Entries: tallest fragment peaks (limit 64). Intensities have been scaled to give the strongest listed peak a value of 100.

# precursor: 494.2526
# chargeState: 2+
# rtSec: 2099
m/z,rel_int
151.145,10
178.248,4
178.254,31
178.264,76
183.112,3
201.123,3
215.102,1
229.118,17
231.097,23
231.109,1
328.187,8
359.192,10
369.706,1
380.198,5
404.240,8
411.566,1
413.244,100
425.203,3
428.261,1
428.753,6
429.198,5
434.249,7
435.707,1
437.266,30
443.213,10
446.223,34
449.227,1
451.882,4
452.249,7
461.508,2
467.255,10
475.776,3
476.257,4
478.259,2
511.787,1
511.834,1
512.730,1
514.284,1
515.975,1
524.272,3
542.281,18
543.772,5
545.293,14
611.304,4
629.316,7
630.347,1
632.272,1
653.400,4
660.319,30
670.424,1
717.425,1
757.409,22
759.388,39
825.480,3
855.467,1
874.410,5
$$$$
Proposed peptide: IDVDVSKPD [high]
Modified residues: none; Formula: C42H70N10O17; Theoretical neutral mass: 986.4920 Da; Mass error: -1.4 ppm; Intensity explained: 44%; Backbone bonds with an ion: 7 of 8; Species: Homo sapiens
Labelled peaks:
ion	m/z
a2	201.123
y4-17^2	215.102
b2	229.118
y2	231.097
b3	328.187
y3	359.192
y7^2	380.198
b4-18	425.203
y4-17	429.198
b4	443.213
y4	446.223
a5	514.284
b5-18	524.272
b5	542.281
y5	545.293
b6-18	611.304
b6	629.316
y6	660.319
b7	757.409
y7	759.388
y8	874.410

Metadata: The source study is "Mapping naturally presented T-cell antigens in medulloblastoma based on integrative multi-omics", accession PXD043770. Organism(s): Homo sapiens. Immunopeptidomics atlas of medulloblastoma: HLA class I and class II peptides were immunoprecipitated from tumors of patients and sequenced by LC-MS/MS to find tumor-associated antigens, compared against a benign immunopeptidome database and integrated with transcriptomic and epigenetic data. Each tumor gives HLA class I and, for some, class II eluates, often with repeated injections. Conditions of this sample: material: brain tumor tissue; clinical group: medulloblastoma; extract: HLA class I immunoprecipitation (W6/32). The peptides were measured without protease digestion. Fragmentation by CID; spectra measured on Orbitrap Fusion Lumos.